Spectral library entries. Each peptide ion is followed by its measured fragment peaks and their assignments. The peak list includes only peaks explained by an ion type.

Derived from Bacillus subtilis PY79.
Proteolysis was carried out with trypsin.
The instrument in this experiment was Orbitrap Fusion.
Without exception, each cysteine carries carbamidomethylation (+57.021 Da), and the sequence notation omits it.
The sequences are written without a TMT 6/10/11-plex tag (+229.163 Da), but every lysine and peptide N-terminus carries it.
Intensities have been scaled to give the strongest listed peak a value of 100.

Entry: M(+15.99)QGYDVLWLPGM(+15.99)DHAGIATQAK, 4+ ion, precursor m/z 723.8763
110.071  13 immonium H
136.076  17 immonium Y
159.092  71 immonium W
230.171  61 cleaved tag
376.277  31 y1
447.315  30 y2
562.288  21 b3
575.374  18 y3
676.422  25 y4
747.459  43 y5
776.381  70 b5-CH4SO
840.379  100 b5
875.450  35 b6-CH4SO
917.565  50 y7
939.447  67 b6
988.606  19 y8
1052.531  52 b7
1125.660  20 y9
1238.612  11 b8
1239.619  12 b8 isotope
1477.801  49 y13-CH4SO
1541.800  35 y13
1590.883  13 y14-CH4SO
Estimated probability: 0.99